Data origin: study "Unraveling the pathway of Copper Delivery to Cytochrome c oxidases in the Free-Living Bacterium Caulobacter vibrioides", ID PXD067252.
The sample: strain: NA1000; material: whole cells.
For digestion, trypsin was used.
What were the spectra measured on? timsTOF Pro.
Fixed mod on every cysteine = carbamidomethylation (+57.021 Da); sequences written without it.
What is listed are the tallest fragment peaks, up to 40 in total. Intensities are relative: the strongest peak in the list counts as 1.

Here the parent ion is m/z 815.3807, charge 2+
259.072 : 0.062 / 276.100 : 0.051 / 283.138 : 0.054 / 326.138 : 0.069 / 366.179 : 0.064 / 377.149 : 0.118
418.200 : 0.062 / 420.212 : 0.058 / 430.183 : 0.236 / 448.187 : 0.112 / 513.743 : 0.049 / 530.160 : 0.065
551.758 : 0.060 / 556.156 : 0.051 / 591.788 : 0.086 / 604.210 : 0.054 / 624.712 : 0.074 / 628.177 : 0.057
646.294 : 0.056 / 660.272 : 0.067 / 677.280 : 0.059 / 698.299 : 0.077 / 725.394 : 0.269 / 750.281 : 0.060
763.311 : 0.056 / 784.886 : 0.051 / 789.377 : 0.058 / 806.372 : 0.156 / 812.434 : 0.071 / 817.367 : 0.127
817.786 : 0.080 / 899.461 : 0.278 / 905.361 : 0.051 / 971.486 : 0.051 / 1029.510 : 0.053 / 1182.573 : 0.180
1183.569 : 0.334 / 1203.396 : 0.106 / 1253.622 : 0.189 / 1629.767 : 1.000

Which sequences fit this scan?
1. M[Oxidation]QTAPDASSPPIENR: very strong, 99%

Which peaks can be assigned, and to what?
259.072: b2-NH3
276.100: b2
377.149: b3
418.200: y3
430.183: b4-H2O
448.187: b4
591.788: y11 2+
660.272: b6
725.394: y6
806.372: p-H2O 2+
812.434: y7
899.461: y8
905.361: b9
1182.573: y11
1253.622: y12

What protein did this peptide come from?
Undecaprenyl-phosphomannose:protein mannosyltransferase (CCNA_00209, A0A0H3C413), residues 1 to 15.

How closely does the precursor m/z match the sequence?
The computed m/z is 815.3805; the error is therefore +0.3 ppm.